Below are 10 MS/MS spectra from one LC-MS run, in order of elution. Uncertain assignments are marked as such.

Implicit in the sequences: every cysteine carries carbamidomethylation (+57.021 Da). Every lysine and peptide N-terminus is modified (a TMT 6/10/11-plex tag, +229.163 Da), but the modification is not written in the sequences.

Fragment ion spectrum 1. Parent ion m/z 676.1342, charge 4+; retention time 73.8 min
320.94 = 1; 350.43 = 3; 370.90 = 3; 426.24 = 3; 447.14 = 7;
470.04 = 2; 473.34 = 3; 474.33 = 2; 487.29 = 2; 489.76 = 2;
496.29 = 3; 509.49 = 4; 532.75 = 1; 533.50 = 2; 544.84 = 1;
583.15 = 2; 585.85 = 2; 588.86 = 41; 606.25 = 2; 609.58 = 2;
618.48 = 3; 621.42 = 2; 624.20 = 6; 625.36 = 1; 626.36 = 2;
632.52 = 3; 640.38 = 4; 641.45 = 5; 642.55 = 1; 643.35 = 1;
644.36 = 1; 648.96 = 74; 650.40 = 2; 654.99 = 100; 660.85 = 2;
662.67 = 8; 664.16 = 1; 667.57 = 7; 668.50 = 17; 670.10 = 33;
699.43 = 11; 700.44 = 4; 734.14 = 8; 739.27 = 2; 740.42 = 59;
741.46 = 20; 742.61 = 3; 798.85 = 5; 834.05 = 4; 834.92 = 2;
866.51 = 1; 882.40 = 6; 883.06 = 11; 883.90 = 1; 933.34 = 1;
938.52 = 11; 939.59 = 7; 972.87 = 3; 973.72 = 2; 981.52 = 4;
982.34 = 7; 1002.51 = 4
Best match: QEPGVPTPAEQPANKPEPK [very strong, 99%]
Mods: only the fixed ones | Elemental formula: C112[13C]12H200N27[15N]3O36 | Precursor error: +0.8 ppm | Source protein: Uncharacterized protein (PAPYR_11318, A0ABQ8U5T1)
Matched peaks:
y2 473.34
b2 487.29
y12^3 588.86
b10^2 618.48
b4 641.45
b4 M+1 642.55
y14^3 654.99
y8^2 670.10
y4 699.43
y4 M+1 700.44
y9^2 734.14
b5 740.42
b5 M+1 741.46
y11^2 834.05
b7 938.52
b7 M+1 939.59
y14^2 981.52

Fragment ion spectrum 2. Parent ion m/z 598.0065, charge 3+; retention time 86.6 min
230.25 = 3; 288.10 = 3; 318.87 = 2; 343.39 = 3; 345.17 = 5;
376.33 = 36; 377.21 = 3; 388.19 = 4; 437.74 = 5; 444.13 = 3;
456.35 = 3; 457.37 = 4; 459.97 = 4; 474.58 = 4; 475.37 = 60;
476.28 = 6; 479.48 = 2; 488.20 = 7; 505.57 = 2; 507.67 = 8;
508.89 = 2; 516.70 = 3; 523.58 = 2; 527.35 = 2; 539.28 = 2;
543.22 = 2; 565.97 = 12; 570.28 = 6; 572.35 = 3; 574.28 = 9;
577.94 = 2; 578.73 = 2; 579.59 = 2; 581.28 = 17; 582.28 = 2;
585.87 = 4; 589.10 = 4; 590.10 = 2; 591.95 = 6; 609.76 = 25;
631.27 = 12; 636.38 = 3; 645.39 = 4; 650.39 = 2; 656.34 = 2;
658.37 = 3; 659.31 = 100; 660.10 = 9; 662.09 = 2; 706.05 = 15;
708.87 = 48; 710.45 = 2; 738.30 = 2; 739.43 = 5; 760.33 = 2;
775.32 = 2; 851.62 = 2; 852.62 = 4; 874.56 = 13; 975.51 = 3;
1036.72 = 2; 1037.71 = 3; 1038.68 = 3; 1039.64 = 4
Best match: SANCLVTGEGVVK [very strong, 99%]
Mods: only the fixed ones | Elemental formula: C71[13C]8H136N18[15N]2O24S | Precursor error: +0.6 ppm | Source protein: Mitogen-activated protein kinase kinase kinase 2 (PAPYR_4265, A0ABQ8UJZ0)
Matched peaks:
y1 376.33
y1 M+1 377.21
b2 388.19
b6^2 437.74
y2-18 457.37
y7^2 459.97
y2 475.37
y2 M+1 476.28
y9^2 565.97
y3 574.28
b9^2 581.28
b10^2 609.76
y4 631.27
b11^2 659.31
b12^2 708.87
b5 775.32
b6 874.56
b7 975.51

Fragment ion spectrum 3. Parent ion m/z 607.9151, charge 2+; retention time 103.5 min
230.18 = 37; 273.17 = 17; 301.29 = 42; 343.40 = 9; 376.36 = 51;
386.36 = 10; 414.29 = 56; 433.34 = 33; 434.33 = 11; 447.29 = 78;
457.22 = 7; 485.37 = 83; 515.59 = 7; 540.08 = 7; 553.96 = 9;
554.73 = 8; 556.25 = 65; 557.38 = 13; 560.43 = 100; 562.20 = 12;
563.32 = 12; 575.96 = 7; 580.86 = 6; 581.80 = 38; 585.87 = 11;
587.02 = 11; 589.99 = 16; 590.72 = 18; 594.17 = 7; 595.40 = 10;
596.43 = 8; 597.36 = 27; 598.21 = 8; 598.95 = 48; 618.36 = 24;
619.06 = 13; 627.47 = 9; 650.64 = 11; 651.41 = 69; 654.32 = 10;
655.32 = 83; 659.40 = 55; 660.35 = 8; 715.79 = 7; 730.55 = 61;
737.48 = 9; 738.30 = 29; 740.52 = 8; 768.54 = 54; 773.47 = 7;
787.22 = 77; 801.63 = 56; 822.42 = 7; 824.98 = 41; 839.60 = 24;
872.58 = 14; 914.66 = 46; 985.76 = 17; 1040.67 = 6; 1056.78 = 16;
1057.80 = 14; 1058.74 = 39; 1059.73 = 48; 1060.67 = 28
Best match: ALAAVLAK [very strong, 99%]
Mods: only the fixed ones | Elemental formula: C51[13C]8H105N11[15N]2O13 | Precursor error: -0.6 ppm | Source protein: U-box domain-containing protein (PAPYR_4097, A0ABQ8UQ88)
Matched peaks:
a1 273.17
b1 301.29
y1 376.36
a2 386.36
b2 414.29
y2 447.29
a3 457.22
b3 485.37
b4 556.25
b4 M+1 557.38
y3 560.43
p-18^2 598.95
a5 627.47
b5 655.32
y4 659.40
y4 M+1 660.35
y5 730.55
a6 740.52
b6 768.54
y6 801.63
b7 839.60
y7 914.66

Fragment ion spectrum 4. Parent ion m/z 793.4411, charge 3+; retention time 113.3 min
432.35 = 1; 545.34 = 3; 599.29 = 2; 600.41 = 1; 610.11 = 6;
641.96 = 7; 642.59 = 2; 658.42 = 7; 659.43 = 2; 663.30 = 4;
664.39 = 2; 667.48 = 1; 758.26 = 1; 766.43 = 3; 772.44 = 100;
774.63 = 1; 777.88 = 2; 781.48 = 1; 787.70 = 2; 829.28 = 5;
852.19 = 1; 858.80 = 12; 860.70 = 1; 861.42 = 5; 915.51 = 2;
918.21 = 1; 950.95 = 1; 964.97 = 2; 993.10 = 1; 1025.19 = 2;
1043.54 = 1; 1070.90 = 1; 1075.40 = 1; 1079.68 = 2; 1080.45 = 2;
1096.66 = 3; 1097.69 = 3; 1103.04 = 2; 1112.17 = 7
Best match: TTILPPEDKFDIVM[Oxidation]ER [very strong, 99%]
Mods: oxidation on M14 | Elemental formula: C101[13C]8H178N22[15N]2O32S | Precursor error: +1.9 ppm | Source protein: Alanine transaminase (PAPYR_3344, A0ABQ8UMD4)
Matched peaks:
b3 545.34
y8^2 641.96
b4 658.42
b4 M+1 659.43
y5 663.30
y5 M+1 664.39
b11^2 858.80
y12^2 861.42
b8 1096.66

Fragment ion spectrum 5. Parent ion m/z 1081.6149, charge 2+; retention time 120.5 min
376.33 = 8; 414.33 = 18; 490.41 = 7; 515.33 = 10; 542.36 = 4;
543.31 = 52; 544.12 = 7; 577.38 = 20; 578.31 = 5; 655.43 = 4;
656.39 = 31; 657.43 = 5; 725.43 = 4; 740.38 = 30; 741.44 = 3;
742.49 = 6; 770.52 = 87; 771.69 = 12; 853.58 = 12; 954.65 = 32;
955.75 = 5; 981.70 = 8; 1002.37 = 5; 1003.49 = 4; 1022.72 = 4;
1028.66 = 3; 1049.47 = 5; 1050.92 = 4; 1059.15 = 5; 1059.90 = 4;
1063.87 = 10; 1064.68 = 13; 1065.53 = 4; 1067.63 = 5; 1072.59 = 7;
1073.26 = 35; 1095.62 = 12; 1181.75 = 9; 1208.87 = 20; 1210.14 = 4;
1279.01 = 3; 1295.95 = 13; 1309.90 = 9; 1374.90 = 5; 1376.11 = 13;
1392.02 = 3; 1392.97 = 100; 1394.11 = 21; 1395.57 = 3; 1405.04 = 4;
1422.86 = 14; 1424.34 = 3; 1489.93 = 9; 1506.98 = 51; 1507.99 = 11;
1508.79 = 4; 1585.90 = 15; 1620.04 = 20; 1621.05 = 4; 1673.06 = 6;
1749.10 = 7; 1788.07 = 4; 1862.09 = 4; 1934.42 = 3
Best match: ALEINPNNITLYSNK [very strong, 99%]
Mods: only the fixed ones | Elemental formula: C91[13C]8H162N22[15N]2O29 | Precursor error: +0.2 ppm | Source protein: Hsp70-Hsp90 organizing protein 2 (PAPYR_10873, A0ABQ8U510)
Matched peaks:
y1 376.33
b2 414.33
y2 490.41
a3 515.33
b3 543.31
b3 M+1 544.12
y3 577.38
y3 M+1 578.31
b4 656.39
b4 M+1 657.43
y4 740.38
y4 M+1 741.44
a5 742.49
b5 770.52
b5 M+1 771.69
y5 853.58
y6 954.65
y6 M+1 955.75
b7 981.70
p-18^2 1072.59
b8 1095.62
y8 1181.75
b9 1208.87
y9 1295.95
b10 1309.90
y10-18 1374.90
y10 1392.97
y10 M+1 1394.11
b11 1422.86
y11-17 1489.93
y11 1506.98
y11 M+1 1507.99
b12 1585.90
y12 1620.04
y12 M+1 1621.05
b13 1673.06
y13 1749.10
y14 1862.09

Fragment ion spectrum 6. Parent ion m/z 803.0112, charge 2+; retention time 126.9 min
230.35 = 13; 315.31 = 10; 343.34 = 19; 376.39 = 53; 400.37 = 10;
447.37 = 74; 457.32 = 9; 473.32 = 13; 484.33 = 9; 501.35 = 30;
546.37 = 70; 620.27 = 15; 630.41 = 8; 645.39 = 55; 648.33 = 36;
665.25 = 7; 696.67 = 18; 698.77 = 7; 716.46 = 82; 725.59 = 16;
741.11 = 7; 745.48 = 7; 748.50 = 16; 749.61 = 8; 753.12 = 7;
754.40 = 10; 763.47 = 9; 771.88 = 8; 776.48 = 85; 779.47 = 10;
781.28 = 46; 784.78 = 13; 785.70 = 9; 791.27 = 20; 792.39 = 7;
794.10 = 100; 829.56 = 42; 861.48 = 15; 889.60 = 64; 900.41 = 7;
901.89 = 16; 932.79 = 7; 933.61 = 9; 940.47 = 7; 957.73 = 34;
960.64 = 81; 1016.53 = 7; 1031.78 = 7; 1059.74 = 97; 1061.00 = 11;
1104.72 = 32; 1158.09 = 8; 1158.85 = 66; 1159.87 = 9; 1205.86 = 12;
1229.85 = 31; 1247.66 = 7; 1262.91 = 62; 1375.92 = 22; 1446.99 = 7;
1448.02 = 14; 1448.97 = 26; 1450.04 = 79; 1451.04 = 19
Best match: LGTFQLAVVAK [very strong, 99%]
Mods: only the fixed ones | Elemental formula: C70[13C]8H131N15[15N]2O18 | Precursor error: +0.7 ppm | Source protein: Translation initiation factor eIF2B subunit alpha (PAPYR_1308, A0ABQ8USM2)
Matched peaks:
a1 315.31
b1 343.34
y1 376.39
b2 400.37
y2 447.37
a3 473.32
b3-17 484.33
b3 501.35
y3 546.37
b4-18 630.41
y4 645.39
b4 648.33
y5 716.46
a5 748.50
b5 776.48
p-18^2 794.10
y6 829.56
b6 889.60
y7 957.73
b7 960.64
a8 1031.78
b8 1059.74
y8 1104.72
b9 1158.85
b9 M+1 1159.87
y9 1205.86
b10 1229.85
y10 1262.91

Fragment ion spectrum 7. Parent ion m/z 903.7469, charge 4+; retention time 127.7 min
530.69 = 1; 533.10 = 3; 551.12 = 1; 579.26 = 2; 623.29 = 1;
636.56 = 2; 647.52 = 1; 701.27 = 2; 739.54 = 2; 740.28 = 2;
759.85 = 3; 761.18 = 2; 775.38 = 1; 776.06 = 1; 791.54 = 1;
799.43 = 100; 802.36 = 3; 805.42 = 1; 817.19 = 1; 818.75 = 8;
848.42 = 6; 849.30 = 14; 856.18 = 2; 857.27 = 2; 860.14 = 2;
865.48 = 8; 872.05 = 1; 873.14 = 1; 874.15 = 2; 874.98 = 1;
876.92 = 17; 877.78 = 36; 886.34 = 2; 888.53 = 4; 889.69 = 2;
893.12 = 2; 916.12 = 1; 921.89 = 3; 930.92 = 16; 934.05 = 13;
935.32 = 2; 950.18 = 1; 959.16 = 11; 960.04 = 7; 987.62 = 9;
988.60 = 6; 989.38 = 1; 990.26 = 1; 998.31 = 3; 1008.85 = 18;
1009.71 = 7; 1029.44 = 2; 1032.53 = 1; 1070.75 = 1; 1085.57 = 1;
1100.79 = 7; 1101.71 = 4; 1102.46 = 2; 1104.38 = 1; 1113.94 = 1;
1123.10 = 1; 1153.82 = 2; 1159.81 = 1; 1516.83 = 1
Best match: LSTDELVLGDDETEIGVPVENPAAANKK [very strong, 99%]
Mods: only the fixed ones | Elemental formula: C149[13C]12H266N35[15N]3O54 | Precursor error: +1.0 ppm | Source protein: Iron-sulfur cluster assembly scaffold protein SufB (PAPYR_903, A0ABQ8UT31)
Matched peaks:
y9^2 701.27
y11^2 799.43
b14^2 874.15
y13^2 876.92
b6 888.53
b6 M+1 889.69
b15^2 930.92
y14^2 934.05
b16^2 959.16
b7 987.62
b7 M+1 988.60
y15^2 998.31
b17^2 1008.85
b8 1100.79
b8 M+1 1101.71

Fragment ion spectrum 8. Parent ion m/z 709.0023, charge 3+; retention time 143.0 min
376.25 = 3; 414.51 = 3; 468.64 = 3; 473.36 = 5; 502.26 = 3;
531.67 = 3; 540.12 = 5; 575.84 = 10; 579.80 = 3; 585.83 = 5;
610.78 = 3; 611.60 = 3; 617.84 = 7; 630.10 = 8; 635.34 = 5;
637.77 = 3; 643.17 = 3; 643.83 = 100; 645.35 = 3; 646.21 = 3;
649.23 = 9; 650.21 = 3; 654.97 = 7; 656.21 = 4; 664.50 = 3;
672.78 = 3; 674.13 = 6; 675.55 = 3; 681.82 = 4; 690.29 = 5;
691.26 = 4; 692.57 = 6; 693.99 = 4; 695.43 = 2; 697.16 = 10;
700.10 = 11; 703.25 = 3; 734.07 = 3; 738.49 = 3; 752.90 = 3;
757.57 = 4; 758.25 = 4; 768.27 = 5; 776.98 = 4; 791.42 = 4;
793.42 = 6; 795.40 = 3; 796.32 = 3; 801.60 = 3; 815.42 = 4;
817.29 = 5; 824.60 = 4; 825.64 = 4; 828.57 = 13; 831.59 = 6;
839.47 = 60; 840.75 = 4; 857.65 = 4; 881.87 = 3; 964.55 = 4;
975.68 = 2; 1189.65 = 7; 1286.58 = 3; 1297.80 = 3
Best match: FPMSFPPQFNYSM[Oxidation]MR [weak, 50%]; FPMSFPPQFNYSMM[Oxidation]R [weak, 50%]
These differ only in where the modification sits.
Source protein: Polyadenylate-binding protein (PAPYR_3454, A0ABQ8UML7)
Matched peaks under the best match:
y4 540.12
y10^2 643.83
b5 839.47
y7 964.55
y9 1189.65
y10 1286.58

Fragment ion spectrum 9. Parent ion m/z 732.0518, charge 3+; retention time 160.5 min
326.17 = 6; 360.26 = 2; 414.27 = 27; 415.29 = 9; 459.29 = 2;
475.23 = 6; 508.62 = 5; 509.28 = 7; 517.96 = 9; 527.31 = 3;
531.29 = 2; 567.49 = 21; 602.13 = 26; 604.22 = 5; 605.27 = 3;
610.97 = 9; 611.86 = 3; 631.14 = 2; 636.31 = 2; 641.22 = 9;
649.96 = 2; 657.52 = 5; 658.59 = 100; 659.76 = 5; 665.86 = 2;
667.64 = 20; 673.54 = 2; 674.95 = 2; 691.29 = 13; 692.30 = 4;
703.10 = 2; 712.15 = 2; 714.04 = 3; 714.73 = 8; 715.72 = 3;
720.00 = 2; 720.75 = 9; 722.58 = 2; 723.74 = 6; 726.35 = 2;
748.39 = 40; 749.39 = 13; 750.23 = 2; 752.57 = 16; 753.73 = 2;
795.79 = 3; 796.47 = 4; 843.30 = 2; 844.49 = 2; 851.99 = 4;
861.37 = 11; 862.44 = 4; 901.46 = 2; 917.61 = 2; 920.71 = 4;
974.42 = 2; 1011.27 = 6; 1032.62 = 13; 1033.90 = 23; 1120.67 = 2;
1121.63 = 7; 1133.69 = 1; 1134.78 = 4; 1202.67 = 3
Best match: M[Oxidation]LSWATVVSLLGSEDNAR [strong, 90%]
Mods: oxidation on M1 | Elemental formula: C92[13C]4H157N24[15N]O31S | Precursor error: +1.5 ppm | Source protein: Membrane bound O-acyl transferase family protein (PAPYR_6822, A0ABQ8ULN4)
Matched peaks:
y4 475.23
b7^2 517.96
y10^2 531.29
b8^2 567.49
b9-18^2 602.13
y5 604.22
b9^2 610.97
b10-18^2 658.59
b10^2 667.64
y6 691.29
y6 M+1 692.30
y7 748.39
y7 M+1 749.39
b12^2 752.57
y8 861.37
y8 M+1 862.44
y9 974.42
b9-18 1202.67

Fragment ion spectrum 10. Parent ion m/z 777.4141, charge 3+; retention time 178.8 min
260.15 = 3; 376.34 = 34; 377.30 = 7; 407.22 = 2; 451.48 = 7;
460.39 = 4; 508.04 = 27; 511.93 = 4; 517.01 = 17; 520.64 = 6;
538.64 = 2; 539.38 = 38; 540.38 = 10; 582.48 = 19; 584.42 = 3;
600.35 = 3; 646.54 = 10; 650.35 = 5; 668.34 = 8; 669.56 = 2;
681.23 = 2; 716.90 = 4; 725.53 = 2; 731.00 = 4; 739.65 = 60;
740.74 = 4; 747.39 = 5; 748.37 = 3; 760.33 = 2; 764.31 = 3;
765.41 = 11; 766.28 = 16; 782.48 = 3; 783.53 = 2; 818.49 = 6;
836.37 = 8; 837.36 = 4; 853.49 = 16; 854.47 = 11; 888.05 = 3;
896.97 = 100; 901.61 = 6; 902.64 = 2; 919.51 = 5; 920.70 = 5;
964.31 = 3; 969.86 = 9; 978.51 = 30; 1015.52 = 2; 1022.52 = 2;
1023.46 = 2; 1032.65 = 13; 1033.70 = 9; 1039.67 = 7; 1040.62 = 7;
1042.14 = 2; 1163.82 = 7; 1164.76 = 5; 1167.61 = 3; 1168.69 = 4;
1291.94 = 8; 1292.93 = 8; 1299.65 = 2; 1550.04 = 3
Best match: LEGAFATIMQWANEYK [very strong, 99%]
Mods: only the fixed ones | Elemental formula: C102[13C]8H166N22[15N]2O29S | Precursor error: +1.0 ppm | Source protein: pyruvate, phosphate dikinase (PAPYR_9710, A0ABQ8UCJ7)
Matched peaks:
y1 376.34
y1 M+1 377.30
b8-18^2 508.04
b8^2 517.01
y2 539.38
y2 M+1 540.38
b9^2 or b4-18 582.48
y7^2 584.42
b4 600.35
b10^2 646.54
y3 668.34
b11^2 739.65
b5 747.39
b5 M+1 748.37
y4-17 765.41
b12-18^2 766.28
y4 782.48
b6 818.49
y5 853.49
y5 M+1 854.47
b7 919.51
b8 1032.65
b8 M+1 1033.70
y6 1039.67
b9 1163.82
b9 M+1 1164.76
y7 1167.61
b10 1291.94

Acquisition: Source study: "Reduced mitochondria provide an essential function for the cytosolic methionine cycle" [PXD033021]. Sampled organism(s): Paratrimastix pyriformis. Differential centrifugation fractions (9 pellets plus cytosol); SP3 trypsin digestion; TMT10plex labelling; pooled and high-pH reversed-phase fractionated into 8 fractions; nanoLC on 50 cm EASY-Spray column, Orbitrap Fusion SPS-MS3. The sample: material: cells; tmt channels: differential centrifugation subcellular fractions (LOPIT). Protein cleavage by trypsin. MS/MS on Orbitrap Fusion, fragmentation by CID. Low-resolution MS/MS; allow 0.5 m/z on fragment masses.